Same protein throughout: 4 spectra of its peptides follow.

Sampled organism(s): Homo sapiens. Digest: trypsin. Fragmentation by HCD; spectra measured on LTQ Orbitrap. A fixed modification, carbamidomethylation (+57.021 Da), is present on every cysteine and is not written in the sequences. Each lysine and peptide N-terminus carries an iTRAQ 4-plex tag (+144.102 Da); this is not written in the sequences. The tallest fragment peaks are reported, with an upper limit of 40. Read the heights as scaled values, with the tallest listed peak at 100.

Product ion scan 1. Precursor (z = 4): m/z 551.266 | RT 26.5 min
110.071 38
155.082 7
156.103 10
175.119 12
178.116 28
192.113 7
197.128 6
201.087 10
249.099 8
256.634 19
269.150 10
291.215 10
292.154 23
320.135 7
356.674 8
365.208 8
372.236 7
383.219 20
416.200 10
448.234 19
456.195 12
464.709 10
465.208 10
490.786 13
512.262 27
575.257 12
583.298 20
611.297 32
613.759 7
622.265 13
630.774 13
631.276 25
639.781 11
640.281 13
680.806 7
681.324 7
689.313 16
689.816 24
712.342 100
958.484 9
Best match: THEAEIVEGENHTYCIR
Probability: 98%
Identified fragments: y1 +R = 175.119, y3 +CI = 448.234, y4 +Y = 611.297, y9 2+ = 575.257, y10 2+ +E = 639.781, y11 2+ +V = 689.313, b2 +TH = 383.219, b2 2+ = 192.113, b3 +E = 512.262, b3 2+ = 256.634, b4 +A = 583.298, b4 2+ = 292.154, b5 +E = 712.342, b5 2+ = 356.674, y6-H2O 2+ = 416.200, y10-H2O 2+ = 630.774, y10-NH3 2+ = 631.276, y11-NH3 2+ = 680.806, b2-H2O = 365.208, internal EA = 201.087, imm. H = 110.071, y10 2+ 13C = 640.281, y11 2+ 13C = 689.816

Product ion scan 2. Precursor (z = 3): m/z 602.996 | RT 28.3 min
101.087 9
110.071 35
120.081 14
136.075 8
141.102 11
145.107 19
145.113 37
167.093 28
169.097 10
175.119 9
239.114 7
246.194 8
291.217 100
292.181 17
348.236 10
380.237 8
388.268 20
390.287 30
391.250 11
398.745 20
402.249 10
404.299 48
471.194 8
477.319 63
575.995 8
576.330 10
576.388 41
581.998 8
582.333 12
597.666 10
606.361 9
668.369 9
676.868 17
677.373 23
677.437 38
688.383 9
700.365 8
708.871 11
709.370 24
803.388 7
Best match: FVPAEM(ox)GTHTVSVK
Probability: 99%
Identified fragments: y1 +K = 291.217, y2 +V = 390.287, y3 +S = 477.319, y4 +V = 576.388, y5 +T = 677.437, y12 2+ = 708.871, b1 +F = 292.181, b2 +V = 391.250, b5 +PAE = 688.383, y6-H2O 2+ = 398.745, y12-NH3 2+ = 700.365, internal PA-CO = 141.102, internal PA = 169.097, internal TH = 239.114, imm. H = 110.071, imm. F = 120.081

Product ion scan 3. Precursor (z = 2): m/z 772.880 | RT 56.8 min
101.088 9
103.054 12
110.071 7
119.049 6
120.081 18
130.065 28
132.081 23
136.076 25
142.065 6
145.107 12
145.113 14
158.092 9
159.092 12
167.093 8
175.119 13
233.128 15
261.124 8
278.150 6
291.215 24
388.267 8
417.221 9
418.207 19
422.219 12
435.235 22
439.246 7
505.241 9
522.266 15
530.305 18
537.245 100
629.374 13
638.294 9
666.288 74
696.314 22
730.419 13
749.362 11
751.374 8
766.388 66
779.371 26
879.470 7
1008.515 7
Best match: YGGDEIPFSPYR
Probability: 99%
Identified fragments: y1 +R = 175.119, y3 +PY = 435.235, y4 +S = 522.266, y6 +PF = 766.388, y7 +I = 879.470, y8 +E = 1008.515, b3 +YGG = 422.219, b4 +D = 537.245, b5 +E = 666.288, b6 +I = 779.371, y1-NH3 = 158.092, y3-NH3 = 418.207, y4-NH3 = 505.241, y6-NH3 = 749.362, a5 = 638.294, a6 = 751.374, internal PY-CO = 233.128, internal PY = 261.124, imm. F = 120.081, imm. Y = 136.076

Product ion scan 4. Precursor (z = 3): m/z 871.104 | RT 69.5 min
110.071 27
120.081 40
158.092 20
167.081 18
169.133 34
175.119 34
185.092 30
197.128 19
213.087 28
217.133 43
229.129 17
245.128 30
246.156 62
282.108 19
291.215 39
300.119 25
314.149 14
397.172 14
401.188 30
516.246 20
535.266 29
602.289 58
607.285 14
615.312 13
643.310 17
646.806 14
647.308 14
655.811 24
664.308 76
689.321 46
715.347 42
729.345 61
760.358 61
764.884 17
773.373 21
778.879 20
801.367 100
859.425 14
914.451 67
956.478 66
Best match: FNEEHIPDSPFVVPVASPSGDAR
Probability: 99%
Identified fragments: y1 +R = 175.119, y2 +A = 246.156, y6 = 602.289, y7 +S = 689.321, y8 +A = 760.358, y9 +V = 859.425, y10 +P = 956.478, b3 +FNE = 535.266, b4 +E = 664.308, b5 +H = 801.367, b5 2+ = 401.188, b6 +I = 914.451, b9 2+ +PDS = 607.285, b10 2+ +P = 655.811, b11 2+ +F = 729.345, b12 2+ +V = 778.879, y1-NH3 = 158.092, y2-NH3 = 229.129, b10-H2O 2+ = 646.806, a5 = 773.373, internal SP-H2O = 167.081, internal VP-CO = 169.133, internal SP = 185.092, internal VP = 197.128, internal PD = 213.087, internal PF-CO = 217.133, internal PF = 245.128, internal PDS-H2O = 282.108, internal PDS = 300.119, internal PDSP = 397.172, internal PDSPFV = 643.310, imm. H = 110.071, imm. F = 120.081, b10-H2O 2+ 13C = 647.308

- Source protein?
  Filamin-A (FLNA, P21333).